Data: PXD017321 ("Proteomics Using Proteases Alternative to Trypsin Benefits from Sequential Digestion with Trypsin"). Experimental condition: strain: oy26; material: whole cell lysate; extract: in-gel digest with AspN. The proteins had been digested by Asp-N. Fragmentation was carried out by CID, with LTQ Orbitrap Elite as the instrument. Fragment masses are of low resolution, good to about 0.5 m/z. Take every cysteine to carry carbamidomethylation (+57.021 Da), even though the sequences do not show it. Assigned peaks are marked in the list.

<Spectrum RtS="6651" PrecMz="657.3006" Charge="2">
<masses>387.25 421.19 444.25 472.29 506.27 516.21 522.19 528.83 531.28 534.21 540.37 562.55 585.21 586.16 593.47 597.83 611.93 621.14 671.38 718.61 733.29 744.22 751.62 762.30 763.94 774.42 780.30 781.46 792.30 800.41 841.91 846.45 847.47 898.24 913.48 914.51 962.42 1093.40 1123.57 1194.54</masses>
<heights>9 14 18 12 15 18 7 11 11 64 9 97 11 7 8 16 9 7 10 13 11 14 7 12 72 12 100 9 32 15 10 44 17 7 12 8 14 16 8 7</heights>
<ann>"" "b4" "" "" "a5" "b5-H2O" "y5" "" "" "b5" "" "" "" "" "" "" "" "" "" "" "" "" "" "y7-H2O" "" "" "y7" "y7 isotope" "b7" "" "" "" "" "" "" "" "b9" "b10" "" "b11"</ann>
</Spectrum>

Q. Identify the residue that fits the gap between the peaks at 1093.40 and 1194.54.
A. A difference of 101.14 is observed; it matches threonine (T), residue mass 101.05.

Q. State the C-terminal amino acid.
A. That is threonine (T).

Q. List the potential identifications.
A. DTFGIEEGLMTT - confident

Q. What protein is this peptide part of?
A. Glyceraldehyde-3-phosphate dehydrogenase 2 (gpd3, O43026), residues 166 to 177; it is shared, with other genes numbering 1.

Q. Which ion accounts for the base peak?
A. The annotation at m/z 780.30 is y7, which stands for the last 7 residues (EEGLMTT), charge 1+.

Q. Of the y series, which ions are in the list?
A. y5 and y7.

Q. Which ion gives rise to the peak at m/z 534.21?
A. The signal at m/z 534.21 corresponds to b5, namely the first 5 residues (DTFGI), charge 1+.